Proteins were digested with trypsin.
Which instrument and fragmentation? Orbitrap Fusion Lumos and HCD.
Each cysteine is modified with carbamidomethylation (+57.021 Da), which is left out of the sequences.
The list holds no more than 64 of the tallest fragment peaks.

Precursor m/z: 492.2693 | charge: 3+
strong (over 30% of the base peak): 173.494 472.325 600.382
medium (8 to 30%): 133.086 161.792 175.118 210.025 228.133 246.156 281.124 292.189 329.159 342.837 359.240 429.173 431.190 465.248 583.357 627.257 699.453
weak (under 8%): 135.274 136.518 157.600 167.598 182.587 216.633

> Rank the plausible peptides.
1) ESVMDTLVQILAR (confident)

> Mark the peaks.
- 175.118: y1
- 228.133: int. VQ
- 246.156: y2
- 359.240: y3
- 472.325: y4
- 583.357: y5-NH3
- 600.382: y5
- 699.453: y6

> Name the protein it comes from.
Deoxyribonuclease-1-like 1 (Dnase1l1, Q9D7J6), residues 56 to 68.